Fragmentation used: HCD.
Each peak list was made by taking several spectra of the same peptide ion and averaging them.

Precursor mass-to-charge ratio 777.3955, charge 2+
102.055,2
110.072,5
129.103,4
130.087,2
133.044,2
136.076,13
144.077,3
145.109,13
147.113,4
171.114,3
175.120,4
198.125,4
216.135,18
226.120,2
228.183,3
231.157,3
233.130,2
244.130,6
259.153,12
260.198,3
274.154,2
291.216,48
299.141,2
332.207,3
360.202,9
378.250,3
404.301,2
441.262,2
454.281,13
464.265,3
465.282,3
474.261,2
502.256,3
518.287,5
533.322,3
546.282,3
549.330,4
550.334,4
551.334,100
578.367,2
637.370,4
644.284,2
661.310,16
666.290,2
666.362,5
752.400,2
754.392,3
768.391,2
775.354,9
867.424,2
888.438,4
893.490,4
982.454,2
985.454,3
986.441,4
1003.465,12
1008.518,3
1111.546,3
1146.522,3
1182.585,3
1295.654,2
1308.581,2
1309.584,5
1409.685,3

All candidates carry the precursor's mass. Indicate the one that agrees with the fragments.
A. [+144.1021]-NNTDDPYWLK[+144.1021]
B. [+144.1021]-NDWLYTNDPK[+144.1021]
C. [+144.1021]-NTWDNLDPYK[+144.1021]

It's C: [+144.1021]-NTWDNLDPYK[+144.1021].

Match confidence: almost certain
Peak annotations: 136.076 (immonium Y), 145.109 (tag ion), 231.157 (a1), 259.153 (b1), 291.216 (y1), 332.207 (a2), 360.202 (b2), 454.281 (y2), 518.287 (a3), 533.322 (y3-H2O), 546.282 (b3), 551.334 (y3), 644.284 (b4-NH3), 661.310 (b4), 666.362 (y4), 768.391 (parent-H2O++), 775.354 (b5), 888.438 (b6), 893.490 (y6), 985.454 (b7-H2O), 986.441 (b7-NH3), 1003.465 (b7), 1008.518 (y7), 1295.654 (y9)